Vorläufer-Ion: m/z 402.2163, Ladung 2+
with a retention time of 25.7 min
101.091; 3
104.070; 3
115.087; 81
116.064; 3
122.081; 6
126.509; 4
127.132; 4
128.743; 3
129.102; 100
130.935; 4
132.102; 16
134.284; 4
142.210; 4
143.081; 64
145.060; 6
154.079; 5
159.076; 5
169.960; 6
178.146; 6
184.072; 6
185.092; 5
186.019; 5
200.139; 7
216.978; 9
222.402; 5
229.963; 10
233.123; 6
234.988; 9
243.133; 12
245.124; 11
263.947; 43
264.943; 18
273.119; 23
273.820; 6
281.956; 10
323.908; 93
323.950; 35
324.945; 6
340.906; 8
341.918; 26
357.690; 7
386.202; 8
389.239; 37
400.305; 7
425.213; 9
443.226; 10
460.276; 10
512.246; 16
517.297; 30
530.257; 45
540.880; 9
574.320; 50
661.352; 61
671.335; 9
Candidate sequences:
#1 AASGGAKEL	0.99
Monoisotopic mass: 802.4185 Da
Backbone bonds with an ion: 6 of 8
Order taken from the database: K7-E8
Peak labels: y_1 +L 132.102, y_3 +KE 389.239, y_4 +A 460.276, y_5 +G 517.297, y_6 +G 574.320, y_7 +S 661.352, b_2 +AA 143.081, y_2-H2O 243.133, y_8-H2O^2 357.690, a_2 115.087, int. ASGG 273.119, int. GAKE 386.202

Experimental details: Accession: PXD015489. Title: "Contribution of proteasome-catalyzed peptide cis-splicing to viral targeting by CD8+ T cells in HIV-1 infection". The biological material was derived from Homo sapiens. Recorded for this sample: strain: CD4.221 HLA-C*03:03 transfectant; material: B cell line cells; treatment: HIV-1 NL4-3 infection; extract: HLA class I-bound peptides (W6/32 immunoprecipitation). No protease digestion was performed before the peptides were measured. Instrument of acquisition: Orbitrap Fusion Lumos.